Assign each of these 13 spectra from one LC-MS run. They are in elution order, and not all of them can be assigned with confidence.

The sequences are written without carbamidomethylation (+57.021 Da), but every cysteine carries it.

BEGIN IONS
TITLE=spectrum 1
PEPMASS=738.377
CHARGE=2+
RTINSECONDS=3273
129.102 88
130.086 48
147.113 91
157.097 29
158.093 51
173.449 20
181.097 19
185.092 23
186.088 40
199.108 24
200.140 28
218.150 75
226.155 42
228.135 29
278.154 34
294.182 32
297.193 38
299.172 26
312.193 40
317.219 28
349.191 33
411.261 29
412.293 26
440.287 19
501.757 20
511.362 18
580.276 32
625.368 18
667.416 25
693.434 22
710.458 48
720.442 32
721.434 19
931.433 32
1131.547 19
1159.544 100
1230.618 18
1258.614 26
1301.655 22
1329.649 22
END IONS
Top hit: SPTCTLRDVEVAK - 0.90
Mods: only the fixed ones
Marked peaks: y1-H2O 129.102 | y1-NH3 130.086 | y1 147.113 | a2 157.097 | b2 185.092 | y2-H2O 200.140 | y2 218.150 | y3 317.219 | b10++ 580.276 | b8 931.433 | a10 1131.547 | b10 1159.544 | a11 1230.618 | b11 1258.614 | a12 1301.655 | b12 1329.649

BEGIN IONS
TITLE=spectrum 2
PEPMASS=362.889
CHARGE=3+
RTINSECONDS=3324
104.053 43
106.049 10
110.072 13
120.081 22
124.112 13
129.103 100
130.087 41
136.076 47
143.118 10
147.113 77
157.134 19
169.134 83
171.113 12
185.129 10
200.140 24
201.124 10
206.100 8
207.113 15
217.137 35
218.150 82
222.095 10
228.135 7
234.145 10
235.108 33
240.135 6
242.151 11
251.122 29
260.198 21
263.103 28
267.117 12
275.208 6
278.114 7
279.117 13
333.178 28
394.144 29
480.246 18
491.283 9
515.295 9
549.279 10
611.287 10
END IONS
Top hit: NAILAISEKK - 0.90
Mods: none
Marked peaks: y1-H2O 129.103 | y1-NH3 130.087 | y1 147.113 | y2 275.208 | y4 491.283

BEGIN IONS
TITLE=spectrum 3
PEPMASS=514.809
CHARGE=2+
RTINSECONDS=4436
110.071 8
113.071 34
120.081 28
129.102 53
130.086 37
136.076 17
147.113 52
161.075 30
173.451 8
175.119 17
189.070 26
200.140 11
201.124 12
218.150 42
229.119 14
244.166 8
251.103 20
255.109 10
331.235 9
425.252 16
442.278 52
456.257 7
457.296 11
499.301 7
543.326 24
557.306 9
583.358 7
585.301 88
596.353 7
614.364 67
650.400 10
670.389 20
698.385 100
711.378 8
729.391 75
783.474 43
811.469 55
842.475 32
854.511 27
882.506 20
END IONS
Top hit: DRLAELLAK - 0.99
Mods: none
Marked peaks: y1-H2O 129.102 | y1-NH3 130.086 | y1 147.113 | y2-H2O 200.140 | y2-NH3 201.124 | y2 218.150 | b2-NH3 255.109 | y3 331.235 | b4 456.257 | y8++ 457.296 | a5 557.306 | b5 585.301 | a6 670.389 | b6 698.385 | a7 783.474 | b7 811.469 | a8 854.511 | b8 882.506

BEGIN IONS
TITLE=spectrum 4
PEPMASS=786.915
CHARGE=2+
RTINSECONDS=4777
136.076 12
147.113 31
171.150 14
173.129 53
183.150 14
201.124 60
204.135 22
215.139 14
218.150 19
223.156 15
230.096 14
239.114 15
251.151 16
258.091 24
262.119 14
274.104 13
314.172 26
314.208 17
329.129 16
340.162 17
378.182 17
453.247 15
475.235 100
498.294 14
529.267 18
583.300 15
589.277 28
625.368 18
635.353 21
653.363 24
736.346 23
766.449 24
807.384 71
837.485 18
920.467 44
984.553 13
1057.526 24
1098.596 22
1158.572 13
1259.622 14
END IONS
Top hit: SLITTHIAFNPCAK - 0.99
Mods: only the fixed ones
Marked peaks: y1 147.113 | a2 173.129 | b2 201.124 | internal IT 215.139 | y2 218.150 | internal HI-CO 223.156 | internal PC-CO 230.096 | internal TH 239.114 | internal HI 251.151 | internal PC 258.091 | internal FN 262.119 | b3 314.208 | internal PCA 329.129 | internal TTH 340.162 | y3 378.182 | internal ITTH 453.247 | y4 475.235 | b5-H2O 498.294 | y9++ 529.267 | y5 589.277 | a6 625.368 | b6-H2O 635.353 | b6 653.363 | y6 736.346 | b7 766.449 | y7 807.384 | b8 837.485 | y8 920.467 | b9 984.553 | y9 1057.526 | b10 1098.596 | y10 1158.572 | y11 1259.622

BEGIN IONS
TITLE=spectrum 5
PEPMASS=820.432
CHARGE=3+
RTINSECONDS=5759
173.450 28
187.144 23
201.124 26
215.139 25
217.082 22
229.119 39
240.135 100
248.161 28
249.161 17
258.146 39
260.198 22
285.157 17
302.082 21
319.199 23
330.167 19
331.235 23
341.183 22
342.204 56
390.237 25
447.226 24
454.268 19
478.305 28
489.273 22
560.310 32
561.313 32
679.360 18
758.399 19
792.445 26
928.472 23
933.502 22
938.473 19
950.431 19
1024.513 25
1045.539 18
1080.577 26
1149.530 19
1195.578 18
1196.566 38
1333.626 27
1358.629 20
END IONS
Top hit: GSIITLSSVVGLHGNAGQTNYAATK - 0.90
Mods: none
Marked peaks: b3-H2O 240.135 | y2 248.161 | b3 258.146 | y3 319.199 | y4 390.237 | b5-H2O 454.268 | y10 1024.513 | y12 1195.578

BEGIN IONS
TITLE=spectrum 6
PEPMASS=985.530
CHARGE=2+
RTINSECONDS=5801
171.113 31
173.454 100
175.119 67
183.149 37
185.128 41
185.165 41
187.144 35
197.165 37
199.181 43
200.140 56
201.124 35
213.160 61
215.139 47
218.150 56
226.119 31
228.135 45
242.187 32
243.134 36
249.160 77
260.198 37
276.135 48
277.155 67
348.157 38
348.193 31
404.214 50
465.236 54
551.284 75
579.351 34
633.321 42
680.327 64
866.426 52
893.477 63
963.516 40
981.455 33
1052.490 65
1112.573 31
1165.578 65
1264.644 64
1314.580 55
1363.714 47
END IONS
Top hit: KITTYVVIADSVEFGEAK - 0.99
Mods: none
Marked peaks: y2-H2O 200.140 | y2-NH3 201.124 | y2 218.150 | b2 242.187 | y4 404.214 | internal TTYV 465.236 | y5 551.284 | y6 680.327 | y8 866.426 | y9 981.455 | y10 1052.490 | y11 1165.578 | y12 1264.644 | y13 1363.714

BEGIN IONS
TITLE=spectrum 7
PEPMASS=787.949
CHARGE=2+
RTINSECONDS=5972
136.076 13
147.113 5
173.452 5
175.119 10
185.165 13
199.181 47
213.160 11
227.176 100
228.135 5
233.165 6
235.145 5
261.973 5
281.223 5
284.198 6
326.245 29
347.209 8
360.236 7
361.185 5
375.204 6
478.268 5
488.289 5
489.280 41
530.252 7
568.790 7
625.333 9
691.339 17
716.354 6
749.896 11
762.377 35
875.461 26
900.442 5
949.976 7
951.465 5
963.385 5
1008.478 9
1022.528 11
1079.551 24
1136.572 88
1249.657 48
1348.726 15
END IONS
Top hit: LLVLGGFLASDERGK - 0.99
Mods: none
Marked peaks: y1 147.113 | internal LV-CO 185.165 | a2 199.181 | internal LV 213.160 | b2 227.176 | internal LGG 228.135 | b3 326.245 | y3 360.236 | internal LGGF 375.204 | y4 489.280 | y11++ 568.790 | y12++ 625.333 | y6 691.339 | y7 762.377 | y8 875.461 | y9 1022.528 | y10 1079.551 | y11 1136.572 | y12 1249.657 | y13 1348.726

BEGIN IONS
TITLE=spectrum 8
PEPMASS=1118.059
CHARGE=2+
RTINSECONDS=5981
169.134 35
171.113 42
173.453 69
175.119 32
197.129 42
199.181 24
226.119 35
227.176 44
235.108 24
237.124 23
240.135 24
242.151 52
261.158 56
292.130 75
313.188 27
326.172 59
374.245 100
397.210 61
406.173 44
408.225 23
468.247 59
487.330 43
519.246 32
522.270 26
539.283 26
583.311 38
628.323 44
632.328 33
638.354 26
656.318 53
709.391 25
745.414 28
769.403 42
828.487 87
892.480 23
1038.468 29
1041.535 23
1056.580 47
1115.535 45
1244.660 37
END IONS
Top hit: YQNLHILTHPFWYNFNK - 0.99
Mods: none
Marked peaks: y2 261.158 | b2 292.130 | b3 406.173 | y3 408.225 | y4 522.270 | a5 628.323 | b5 656.318 | b6 769.403 | y8 1115.535

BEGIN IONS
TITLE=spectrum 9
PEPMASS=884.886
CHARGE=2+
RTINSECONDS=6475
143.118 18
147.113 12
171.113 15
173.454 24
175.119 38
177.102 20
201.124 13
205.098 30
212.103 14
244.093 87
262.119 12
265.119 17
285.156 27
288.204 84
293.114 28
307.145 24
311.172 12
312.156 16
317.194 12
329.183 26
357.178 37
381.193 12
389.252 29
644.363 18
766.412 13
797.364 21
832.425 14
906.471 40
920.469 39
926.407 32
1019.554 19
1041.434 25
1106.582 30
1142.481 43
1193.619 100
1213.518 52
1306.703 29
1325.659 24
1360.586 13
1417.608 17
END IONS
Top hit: FGFGFATDEACYDIR - 0.99
Mods: only the fixed ones
Marked peaks: y1 175.119 | a2 177.102 | b2 205.098 | internal GFG 262.119 | y2 288.204 | y6 797.364 | y7 926.407 | y8 1041.434 | y9 1142.481 | y10 1213.518 | y11 1360.586 | y12 1417.608

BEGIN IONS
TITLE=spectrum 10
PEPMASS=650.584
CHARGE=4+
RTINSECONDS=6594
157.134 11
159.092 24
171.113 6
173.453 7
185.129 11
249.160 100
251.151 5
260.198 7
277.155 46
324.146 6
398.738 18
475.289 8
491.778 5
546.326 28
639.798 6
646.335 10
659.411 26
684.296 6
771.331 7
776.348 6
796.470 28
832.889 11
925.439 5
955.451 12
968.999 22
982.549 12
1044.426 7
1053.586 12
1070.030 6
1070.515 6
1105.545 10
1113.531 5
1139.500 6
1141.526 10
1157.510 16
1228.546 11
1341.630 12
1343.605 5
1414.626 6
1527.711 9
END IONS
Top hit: IYLASDPDREGESIAWHIANTLK - 0.99
Mods: none
Marked peaks: internal LA-CO 157.134 | immonium W 159.092 | internal LA 185.129 | a2 249.160 | internal HI 251.151 | y2 260.198 | b2 277.155 | internal WH 324.146 | y7++ 398.738 | y4 475.289 | y8++ 491.778 | y5 546.326 | y17+++ 646.335 | y6 659.411 | internal PDREGE 684.296 | y7 796.470 | y17++ 968.999 | y8 982.549 | y9 1053.586 | y19++ 1070.030 | y20++ 1105.545

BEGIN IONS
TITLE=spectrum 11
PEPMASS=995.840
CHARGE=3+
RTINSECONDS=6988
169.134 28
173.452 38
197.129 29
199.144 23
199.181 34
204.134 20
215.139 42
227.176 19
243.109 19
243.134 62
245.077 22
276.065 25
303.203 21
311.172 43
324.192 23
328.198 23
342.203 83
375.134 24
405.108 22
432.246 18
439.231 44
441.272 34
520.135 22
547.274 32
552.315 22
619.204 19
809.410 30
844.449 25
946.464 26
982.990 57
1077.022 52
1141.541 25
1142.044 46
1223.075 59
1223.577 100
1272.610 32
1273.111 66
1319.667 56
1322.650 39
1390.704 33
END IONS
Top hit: LLDECDVVVPVNQIAPYLHYVNETGK - 0.60
Marked peaks: a2 199.181 | y2 204.134 | b2 227.176 | b3-H2O 324.192 | b3 342.203 | y23++ 1322.650

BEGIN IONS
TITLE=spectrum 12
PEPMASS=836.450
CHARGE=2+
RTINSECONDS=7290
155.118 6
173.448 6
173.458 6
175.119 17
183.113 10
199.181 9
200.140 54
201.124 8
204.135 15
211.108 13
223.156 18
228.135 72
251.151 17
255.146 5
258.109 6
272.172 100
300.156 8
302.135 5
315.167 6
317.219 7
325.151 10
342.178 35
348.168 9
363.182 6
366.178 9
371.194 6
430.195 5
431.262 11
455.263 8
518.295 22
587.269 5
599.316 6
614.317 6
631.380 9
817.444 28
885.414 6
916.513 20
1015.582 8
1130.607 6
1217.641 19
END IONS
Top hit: NLNISDVVGEISNIGK - 0.99
Mods: none
Marked peaks: internal IS-H2O 183.113 | a2 200.140 | internal IS 201.124 | y2 204.135 | b2-NH3 211.108 | b2 228.135 | internal GEI 300.156 | internal SDV 302.135 | internal NIS 315.167 | y3 317.219 | b3-NH3 325.151 | b3 342.178 | internal DVVG 371.194 | internal NISD 430.195 | y4 431.262 | b4 455.263 | y5 518.295 | y6 631.380 | y8 817.444 | y9 916.513 | y10 1015.582 | y11 1130.607 | y12 1217.641

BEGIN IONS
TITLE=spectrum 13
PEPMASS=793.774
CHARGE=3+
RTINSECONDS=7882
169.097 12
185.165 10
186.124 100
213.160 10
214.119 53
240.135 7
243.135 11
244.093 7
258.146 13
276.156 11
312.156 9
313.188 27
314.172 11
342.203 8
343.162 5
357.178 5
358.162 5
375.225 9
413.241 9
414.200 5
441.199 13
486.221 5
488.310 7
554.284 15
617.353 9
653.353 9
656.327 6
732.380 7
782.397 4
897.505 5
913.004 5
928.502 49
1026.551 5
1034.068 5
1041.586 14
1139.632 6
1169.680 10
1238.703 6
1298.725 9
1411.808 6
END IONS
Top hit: NVVLEAVNELEKLPVDELVEK - 0.99
Mods: none
Marked peaks: internal VL-CO 185.165 | a2 186.124 | internal VL 213.160 | b2 214.119 | internal LE 243.135 | internal NE 244.093 | y2-H2O 258.146 | y2 276.156 | internal PVD 312.156 | b3 313.188 | internal LEA 314.172 | internal VLE 342.203 | internal VNE 343.162 | internal NEL 357.178 | internal DEL 358.162 | y3 375.225 | internal VLEA 413.241 | internal EAVN 414.200 | internal PVDE 441.199 | internal NELE 486.221 | y4 488.310 | internal PVDEL 554.284 | y5 617.353 | internal PVDELV 653.353 | y6 732.380 | y16++ 913.004 | y8 928.502 | y18++ 1034.068 | y9 1041.586 | y10 1169.680 | y11 1298.725 | y12 1411.808

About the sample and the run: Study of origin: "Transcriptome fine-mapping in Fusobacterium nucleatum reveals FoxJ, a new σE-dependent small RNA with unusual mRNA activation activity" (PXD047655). The sample originates from Fusobacterium nucleatum subsp. nucleatum ATCC 23726. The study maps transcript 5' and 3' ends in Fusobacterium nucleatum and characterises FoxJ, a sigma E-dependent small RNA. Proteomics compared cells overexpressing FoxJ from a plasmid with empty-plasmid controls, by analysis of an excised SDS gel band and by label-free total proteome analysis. Experimental condition: strain: ATCC 23726; material: cells; genome: NZ_CP028109.1. Proteolysis was carried out with trypsin. Acquisition: HCD on Orbitrap Fusion.